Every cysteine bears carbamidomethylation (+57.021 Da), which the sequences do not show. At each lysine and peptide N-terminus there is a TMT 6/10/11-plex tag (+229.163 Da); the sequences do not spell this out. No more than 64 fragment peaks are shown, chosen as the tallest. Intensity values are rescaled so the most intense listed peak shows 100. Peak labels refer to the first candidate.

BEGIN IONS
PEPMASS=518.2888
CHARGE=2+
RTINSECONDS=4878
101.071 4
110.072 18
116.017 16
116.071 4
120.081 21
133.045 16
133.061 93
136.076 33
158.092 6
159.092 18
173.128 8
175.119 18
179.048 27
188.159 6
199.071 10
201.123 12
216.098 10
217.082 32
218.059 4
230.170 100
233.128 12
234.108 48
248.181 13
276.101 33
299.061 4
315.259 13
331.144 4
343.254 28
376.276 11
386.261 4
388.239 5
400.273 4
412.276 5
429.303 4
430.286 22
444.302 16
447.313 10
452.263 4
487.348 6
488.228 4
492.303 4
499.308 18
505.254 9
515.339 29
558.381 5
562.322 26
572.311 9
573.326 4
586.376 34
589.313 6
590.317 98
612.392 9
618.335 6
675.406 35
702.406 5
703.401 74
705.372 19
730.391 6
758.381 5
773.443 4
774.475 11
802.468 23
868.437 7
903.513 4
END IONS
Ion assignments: [(133.061, "y1"), (234.108, "y2"), (343.254, "b1"), (430.286, "b2"), (590.317, "b3"), (703.401, "b4"), (802.468, "b5"), (903.513, "b6"), (216.098, "y2-H2O"), (217.082, "y2-NH3"), (412.276, "b2-H2O"), (572.311, "b3-H2O"), (315.259, "a1"), (562.322, "a3"), (675.406, "a4"), (774.475, "a5"), (173.128, "int. VT-CO"), (201.123, "int. VT"), (133.045, "C(cam) immonium"), (230.170, "tag ion")]
Proposed peptides:
#1 LSCLVTN (secure, 99%)
Modified residues: only the fixed ones
Theoretical neutral mass: 1034.5633 Da
Precursor error: -0.3 ppm
Intensity explained: 58%
Specificity: one end was not made by the enzyme
Order taken from the database: none

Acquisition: Sample: Bos taurus. Sample conditions: material: serum. The enzyme used for digestion was trypsin. The experiment used Q Exactive as its mass spectrometer.